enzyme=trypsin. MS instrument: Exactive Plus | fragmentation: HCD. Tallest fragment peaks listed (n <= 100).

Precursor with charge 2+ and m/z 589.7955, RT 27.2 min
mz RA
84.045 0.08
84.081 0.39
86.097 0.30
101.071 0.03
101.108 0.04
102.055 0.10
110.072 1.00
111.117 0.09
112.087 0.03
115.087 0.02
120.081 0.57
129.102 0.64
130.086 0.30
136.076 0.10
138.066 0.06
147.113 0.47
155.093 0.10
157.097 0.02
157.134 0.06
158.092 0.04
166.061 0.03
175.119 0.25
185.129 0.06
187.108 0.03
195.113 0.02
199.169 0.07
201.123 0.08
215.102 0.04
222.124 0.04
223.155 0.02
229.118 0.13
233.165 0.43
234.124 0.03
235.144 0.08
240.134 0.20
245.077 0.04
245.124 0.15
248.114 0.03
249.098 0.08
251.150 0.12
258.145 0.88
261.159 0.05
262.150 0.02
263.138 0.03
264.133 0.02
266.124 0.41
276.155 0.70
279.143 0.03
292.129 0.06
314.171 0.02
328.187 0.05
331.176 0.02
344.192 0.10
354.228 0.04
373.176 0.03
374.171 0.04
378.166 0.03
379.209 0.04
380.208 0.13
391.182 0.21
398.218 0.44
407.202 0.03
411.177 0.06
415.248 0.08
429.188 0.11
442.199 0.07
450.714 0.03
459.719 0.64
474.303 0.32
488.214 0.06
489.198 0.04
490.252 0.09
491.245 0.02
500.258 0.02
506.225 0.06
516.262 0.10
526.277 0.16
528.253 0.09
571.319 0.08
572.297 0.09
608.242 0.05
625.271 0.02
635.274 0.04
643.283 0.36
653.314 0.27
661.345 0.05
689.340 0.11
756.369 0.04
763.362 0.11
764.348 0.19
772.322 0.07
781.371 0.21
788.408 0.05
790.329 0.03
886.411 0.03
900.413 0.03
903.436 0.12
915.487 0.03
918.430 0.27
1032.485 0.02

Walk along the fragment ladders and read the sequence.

The precursor has m/z 589.7955 and charge 2+, which gives a neutral mass of 1177.576 Da.

y ladder as read from the C-terminus, with water plus a proton (19.018) as the base:
y1 147.113: +128.095 = K
y2 276.155: +129.042 = E
y3 391.182: +115.027 = D
y4 490.252: +99.070 = V
y5 653.314: +163.062 = Y
y6 781.371: +128.057 = Q
y7 918.430: +137.059 = H
Step from the last y ion to MH+: 260.15 = possibly F + L/I

b series (read from the N-terminus; start 1.007, a proton):
b2 261.159: +260.152 = possibly F + L/I
b3 398.218: +137.059 = H
b4 526.277: +128.059 = Q
b5 689.340: +163.063 = Y
b6 788.408: +99.068 = V
b7 903.436: +115.028 = D
b8 1032.485: +129.049 = E
The last b ion falls 128.09 short of MH+ minus water, which corresponds to K

Combined: <gap 260.152>HQYVDEK. These steps give only the mass of each gap.

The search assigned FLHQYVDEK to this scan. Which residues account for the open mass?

FL accounts for the 260.152 gap (calc. 260.152).
Peptide mass: 1177.577 Da (calculated).

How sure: confident, 99%
Assignments: immonium E-H2O = 84.045 | immonium K-NH3 = 84.081 | immonium L/I = 86.097 | immonium Q = 101.071 | immonium K = 101.108 | immonium E = 102.055 | immonium H = 110.072 | immonium F = 120.081 | y1-H2O = 129.102 | y1-NH3 = 130.086 | immonium Y = 136.076 | y1 = 147.113 | int. VD-CO = 187.108 | int. VD = 215.102 | int. LH-CO = 223.155 | a2 = 233.165 | int. YV-CO = 235.144 | int. DE = 245.077 | int. LH = 251.150 | y2-H2O = 258.145 | b2 = 261.159 | int. YV = 263.138 | int. QY-CO = 264.133 | int. HQ = 266.124 | y2 = 276.155 | int. QY = 292.129 | y3-H2O = 373.176 | int. YVD = 378.166 | int. LHQ = 379.209 | b3-H2O = 380.208 | y3 = 391.182 | b3 = 398.218 | int. HQY = 429.188 | y7-H2O^2 = 450.714 | y7^2 = 459.719 | y4 = 490.252 | int. QYVD = 506.225 | y8^2 = 516.262 | b4 = 526.277 | int. HQYV = 528.253 | y5 = 653.314 | a5 = 661.345 | b5 = 689.340 | y6-H2O = 763.362 | y6-NH3 = 764.348 | y6 = 781.371 | b6 = 788.408 | b7-NH3 = 886.411 | y7-H2O = 900.413 | b7 = 903.436 | y7 = 918.430 | b8 = 1032.485